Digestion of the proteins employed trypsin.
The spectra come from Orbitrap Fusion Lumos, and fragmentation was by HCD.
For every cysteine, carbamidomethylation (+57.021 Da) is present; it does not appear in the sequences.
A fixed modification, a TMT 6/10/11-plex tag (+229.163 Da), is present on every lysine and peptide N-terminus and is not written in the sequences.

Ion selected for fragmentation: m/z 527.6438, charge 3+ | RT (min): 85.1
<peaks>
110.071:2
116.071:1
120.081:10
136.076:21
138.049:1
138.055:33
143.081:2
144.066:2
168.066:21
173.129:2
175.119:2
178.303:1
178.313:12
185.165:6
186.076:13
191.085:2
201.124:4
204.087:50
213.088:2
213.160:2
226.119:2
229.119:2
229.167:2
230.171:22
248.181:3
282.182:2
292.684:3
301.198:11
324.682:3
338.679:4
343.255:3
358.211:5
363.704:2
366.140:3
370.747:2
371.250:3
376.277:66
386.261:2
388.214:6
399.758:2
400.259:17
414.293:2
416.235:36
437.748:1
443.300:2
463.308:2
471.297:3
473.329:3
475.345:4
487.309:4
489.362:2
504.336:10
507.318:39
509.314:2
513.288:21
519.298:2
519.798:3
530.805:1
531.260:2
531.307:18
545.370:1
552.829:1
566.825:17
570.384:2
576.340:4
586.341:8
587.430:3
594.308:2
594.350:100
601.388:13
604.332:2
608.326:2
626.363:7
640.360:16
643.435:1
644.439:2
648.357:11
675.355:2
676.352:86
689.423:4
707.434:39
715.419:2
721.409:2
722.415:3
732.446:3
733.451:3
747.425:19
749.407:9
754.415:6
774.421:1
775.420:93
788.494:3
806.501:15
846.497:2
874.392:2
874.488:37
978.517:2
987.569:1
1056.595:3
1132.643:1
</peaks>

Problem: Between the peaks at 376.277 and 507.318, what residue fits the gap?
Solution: Observed 131.041, residue mass 131.040, matched to methionine (M).

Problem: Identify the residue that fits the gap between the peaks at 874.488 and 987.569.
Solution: It works out to 113.081, which fits leucine or isoleucine (L/I) (residue mass 113.084).

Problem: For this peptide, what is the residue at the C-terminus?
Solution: Lysine, symbol K.

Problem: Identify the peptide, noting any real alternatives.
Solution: ADPYVVLSMK (0.99)

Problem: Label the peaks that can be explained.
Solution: 136.076 = imm(Y), 173.129 = internal LS-CO, 185.165 = internal VL-CO, 201.124 = internal LS, 213.088 = internal DP, 213.160 = internal VL, 230.171 = cleaved tag, 376.277 = y1, 416.235 = b2, 507.318 = y2, 513.288 = b3, 576.340 = y3-H2O, 594.350 = y3, 648.357 = a4, 676.352 = b4, 689.423 = y4-H2O, 707.434 = y4, 747.425 = a5, 775.420 = b5, 788.494 = y5-H2O, 806.501 = y5, 846.497 = a6, 874.488 = b6, 987.569 = b7, 1056.595 = b8-H2O

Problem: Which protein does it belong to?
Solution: Synaptotagmin-5 (SYT5, Q8L706), residues 456 to 465; the same sequence is also encoded elsewhere (other genes: 3).

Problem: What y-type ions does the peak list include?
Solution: y1, y2, y3, y4 and y5.